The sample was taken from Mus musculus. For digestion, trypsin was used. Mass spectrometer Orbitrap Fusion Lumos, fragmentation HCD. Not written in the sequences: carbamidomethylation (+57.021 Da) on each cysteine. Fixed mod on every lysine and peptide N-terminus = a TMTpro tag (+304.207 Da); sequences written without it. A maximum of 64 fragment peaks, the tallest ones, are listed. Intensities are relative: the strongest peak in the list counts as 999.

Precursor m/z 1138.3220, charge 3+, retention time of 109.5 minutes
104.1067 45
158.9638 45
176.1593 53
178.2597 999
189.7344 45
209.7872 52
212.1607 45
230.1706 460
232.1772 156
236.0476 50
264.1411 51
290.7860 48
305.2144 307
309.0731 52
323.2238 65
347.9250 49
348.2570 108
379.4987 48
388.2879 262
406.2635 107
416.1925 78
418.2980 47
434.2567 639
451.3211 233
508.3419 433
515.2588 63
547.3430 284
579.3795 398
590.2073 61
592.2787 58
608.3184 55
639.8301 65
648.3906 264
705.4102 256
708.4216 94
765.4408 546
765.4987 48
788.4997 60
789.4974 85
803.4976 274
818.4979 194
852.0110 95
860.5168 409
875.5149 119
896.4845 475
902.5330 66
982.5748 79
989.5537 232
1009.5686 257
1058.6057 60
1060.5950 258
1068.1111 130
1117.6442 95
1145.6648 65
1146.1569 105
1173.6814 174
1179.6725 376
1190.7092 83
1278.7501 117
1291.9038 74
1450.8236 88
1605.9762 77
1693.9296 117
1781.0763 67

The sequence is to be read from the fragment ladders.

Precursor neutral mass is 3411.944 Da (m/z 1138.3220, charge state 3+).

In the y series, reading runs from the C-terminus and begins at water plus a proton (19.018):
y1 451.3211: +432.3033 = K(+304.21)
y2 508.3419: +57.0208 = G
y3 579.3795: +71.0376 = A
y4 708.4216: +129.0421 = E
y5 765.4408: +57.0192 = G
y6 896.4845: +131.0437 = M
y7 1009.5686: +113.0841 = L/I
y9 1179.6725: +170.1039 = a gap (could be A + V, or G + L/I, in either order)
y10 1278.7501: +99.0776 = V
y ion 1693.9296: +415.1795 = an open gap
Step from the final y ion to the whole peptide (MH+): 1719.02 = an open gap

b series (read from the N-terminus; start 1.007, a proton):
b1 434.2567: +433.2494 = E with the terminal +304.21
b2 547.3430: +113.0863 = L/I
b3 648.3906: +101.0476 = T
b4 705.4102: +57.0196 = G
b5 818.4979: +113.0877 = L/I
b6 875.5149: +57.0170 = G
b7 989.5537: +114.0388 = N
b8 1060.5950: +71.0413 = A
b9 1173.6814: +113.0864 = L/I
b10 1605.9762: +432.2948 = K(+304.21)

From b 1605.9762, y 1693.9296 and the neutral mass: 114.05 = N

These singly charged ions give only part of the sequence: ELTGLGNALKN[415.1795]V[170.1039]LMGEAGK. L stands for leucine or isoleucine, which have the same mass.

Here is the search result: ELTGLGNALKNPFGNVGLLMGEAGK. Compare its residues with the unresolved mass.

415.1795 Da is PFGN, whose residues add up to 415.186.
170.1039 Da is GL, whose residues add up to 170.106.
Peptide mass: 3411.937 Da (calculated).

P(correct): 99%
Matched peaks: y1+ = 451.3211 | y2+ = 508.3419 | y3+ = 579.3795 | y4+ = 708.4216 | y5+ = 765.4408 | y6+ = 896.4845 | y7+ = 1009.5686 | y9+ = 1179.6725 | y10+ = 1278.7501 | y14+ = 1693.9296 | b1+ = 434.2567 | b2+ = 547.3430 | b3+ = 648.3906 | b4+ = 705.4102 | b5+ = 818.4979 | b6+ = 875.5149 | b7+ = 989.5537 | b8+ = 1060.5950 | b9+ = 1173.6814 | b10+ = 1605.9762 | b10++ = 803.4976 | b11++ = 860.5168 | b13++ = 982.5748 | b15++ = 1068.1111 | b16++ = 1117.6442 | b17++ = 1146.1569 | b11-NH3++ = 852.0110 | a1+ = 406.2635 | internal NPFG = 416.1925 | internal PFGNV = 515.2588 | tag ion = 305.2144